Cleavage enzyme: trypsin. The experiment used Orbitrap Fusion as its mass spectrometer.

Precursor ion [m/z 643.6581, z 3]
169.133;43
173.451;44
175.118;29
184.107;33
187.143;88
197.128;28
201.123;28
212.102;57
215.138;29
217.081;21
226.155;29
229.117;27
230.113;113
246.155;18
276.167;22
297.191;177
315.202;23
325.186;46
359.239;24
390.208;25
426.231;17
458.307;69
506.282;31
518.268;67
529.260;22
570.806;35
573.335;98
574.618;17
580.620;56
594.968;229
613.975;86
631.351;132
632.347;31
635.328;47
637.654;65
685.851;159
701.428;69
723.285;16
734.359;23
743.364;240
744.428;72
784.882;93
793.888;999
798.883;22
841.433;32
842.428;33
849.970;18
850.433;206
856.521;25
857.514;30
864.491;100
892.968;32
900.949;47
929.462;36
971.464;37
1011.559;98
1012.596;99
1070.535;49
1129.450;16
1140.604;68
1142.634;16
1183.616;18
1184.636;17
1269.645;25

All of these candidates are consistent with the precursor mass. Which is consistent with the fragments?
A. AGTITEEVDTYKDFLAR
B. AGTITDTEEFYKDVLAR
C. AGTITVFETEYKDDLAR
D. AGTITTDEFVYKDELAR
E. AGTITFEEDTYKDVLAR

Pick B, AGTITDTEEFYKDVLAR.

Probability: 99%
Peak identities: y1 175.118; internal TI-CO 187.143; internal TI-H2O 197.128; b3-H2O 212.102; internal TI 215.138; internal TD 217.081; b3 230.113; y2 246.155; b4-H2O 325.186; y3 359.239; b5-H2O 426.231; y4 458.307; y8++ 506.282; y9++ 570.806; y5 573.335; y10++ 635.328; p-H2O+++ 637.654; y11++ 685.851; y6 701.428; y12-H2O++ 734.359; y12++ 743.364; y13-H2O++ 784.882; y13++ 793.888; y14++ 850.433; y7 864.491; y15++ 900.949; y16++ 929.462; y8 1011.559; y9 1140.604; y10 1269.645